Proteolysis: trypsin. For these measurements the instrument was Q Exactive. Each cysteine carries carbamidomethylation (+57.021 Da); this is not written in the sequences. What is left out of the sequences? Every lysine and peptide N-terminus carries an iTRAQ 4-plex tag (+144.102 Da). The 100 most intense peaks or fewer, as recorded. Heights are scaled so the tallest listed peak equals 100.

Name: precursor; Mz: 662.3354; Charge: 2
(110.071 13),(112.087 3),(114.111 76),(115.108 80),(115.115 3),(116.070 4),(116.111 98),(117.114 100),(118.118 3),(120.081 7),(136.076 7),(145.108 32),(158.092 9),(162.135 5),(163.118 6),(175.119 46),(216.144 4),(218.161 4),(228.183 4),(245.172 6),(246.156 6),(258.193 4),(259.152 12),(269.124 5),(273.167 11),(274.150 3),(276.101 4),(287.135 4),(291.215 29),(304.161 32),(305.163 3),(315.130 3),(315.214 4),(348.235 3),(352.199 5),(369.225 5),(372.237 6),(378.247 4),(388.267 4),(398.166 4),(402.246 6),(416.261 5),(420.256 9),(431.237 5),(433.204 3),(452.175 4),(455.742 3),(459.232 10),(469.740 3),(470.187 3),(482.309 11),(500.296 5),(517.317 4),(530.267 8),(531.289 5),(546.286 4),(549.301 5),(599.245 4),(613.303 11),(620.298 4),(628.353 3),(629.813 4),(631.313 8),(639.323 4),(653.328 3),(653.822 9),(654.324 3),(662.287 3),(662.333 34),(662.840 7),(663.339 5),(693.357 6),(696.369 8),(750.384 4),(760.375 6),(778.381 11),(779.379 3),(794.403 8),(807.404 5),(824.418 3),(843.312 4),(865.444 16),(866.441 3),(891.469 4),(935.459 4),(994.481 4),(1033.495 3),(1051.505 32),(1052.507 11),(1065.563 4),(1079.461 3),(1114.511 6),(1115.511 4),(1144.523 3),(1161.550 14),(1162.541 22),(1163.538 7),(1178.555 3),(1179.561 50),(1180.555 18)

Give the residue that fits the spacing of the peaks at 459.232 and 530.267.
gap=71.035; residue=alanine (A); residue mass=71.037

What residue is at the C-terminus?
R, that is, arginine.

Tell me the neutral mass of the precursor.
It is 1322.656 Da, since (m/z − 1.00728) × 2 gives that value.

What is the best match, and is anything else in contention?
  QGEATFIEER, probability 99%

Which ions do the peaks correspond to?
[(117.11, "reporter ion"), (116.11, "reporter ion"), (115.11, "reporter ion"), (114.11, "reporter ion"), (175.12, "y1"), (662.33, "precursor++"), (145.11, "whole tag"), (304.16, "y2"), (1051.51, "y9"), (865.44, "y7"), (778.38, "b6"), (613.30, "b5-H2O"), (273.17, "b1"), (1052.51, "y9 isotope"), (459.23, "b3"), (158.09, "y1-NH3"), (653.82, "precursor-NH3++"), (530.27, "b4"), (794.40, "y6"), (631.31, "b5"), (120.08, "imm(F)"), (662.84, "precursor++ isotope"), (760.38, "b6-H2O"), (245.17, "a1"), (693.36, "y5"), (663.34, "precursor++ 2nd isotope"), (431.24, "a3"), (287.14, "y2-NH3"), (891.47, "b7"), (994.48, "y8"), (546.29, "y4"), (750.38, "a6"), (866.44, "y7 isotope"), (112.09, "imm(R-NH3)"), (779.38, "b6 isotope"), (653.33, "precursor-H2O++"), (1033.50, "y9-H2O"), (115.12, "reporter ion"), (654.32, "precursor-NH3++ isotope"), (305.16, "y2 isotope"), (433.20, "y3"), (118.12, "reporter ion isotope")]

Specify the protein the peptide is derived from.
Coiled-coil domain-containing protein 183 (Ccdc183, A2AJB1), residues 227 to 236.

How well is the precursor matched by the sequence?
The calculated m/z equals 662.3367; accordingly, the error equals -1.9 ppm.

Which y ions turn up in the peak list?
y1, y2, y3, y4, y5, y6, y7, y8 and y9.

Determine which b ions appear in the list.
b1, b3, b4, b5, b6 and b7.